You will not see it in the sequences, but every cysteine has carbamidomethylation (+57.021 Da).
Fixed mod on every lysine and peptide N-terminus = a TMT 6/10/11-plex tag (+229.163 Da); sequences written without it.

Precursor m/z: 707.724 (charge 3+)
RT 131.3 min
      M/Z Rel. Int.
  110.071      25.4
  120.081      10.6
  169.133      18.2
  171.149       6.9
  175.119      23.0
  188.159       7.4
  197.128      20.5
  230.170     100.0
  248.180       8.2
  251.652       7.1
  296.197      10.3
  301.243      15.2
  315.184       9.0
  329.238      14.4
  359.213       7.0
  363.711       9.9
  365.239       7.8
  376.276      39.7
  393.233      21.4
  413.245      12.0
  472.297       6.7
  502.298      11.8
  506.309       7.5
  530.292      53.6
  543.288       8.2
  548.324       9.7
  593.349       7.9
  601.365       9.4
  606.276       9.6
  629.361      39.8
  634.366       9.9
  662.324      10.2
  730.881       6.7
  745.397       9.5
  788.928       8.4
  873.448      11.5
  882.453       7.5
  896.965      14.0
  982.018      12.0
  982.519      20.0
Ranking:
1. VSEGGPAEIAGLQIGDK with a sodium ion in place of a proton (+21.982 Da); the site is not settled, speculative
Measured neutral mass: 2120.150 Da
Annotated peaks: y1 = 376.276 | y3 = 548.324 | y14++ = 788.928 | y16++ = 896.965 | b1 = 329.238 | a1 = 301.243 | intact tag = 230.170

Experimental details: This one is from Sus scrofa domesticus. Recorded for this sample: material: lung tissue; tmt mix: control and hydrogen sulfide inhalation lung samples; fraction: fraction 4. Digestion: trypsin. Setup: Orbitrap Fusion Lumos, HCD.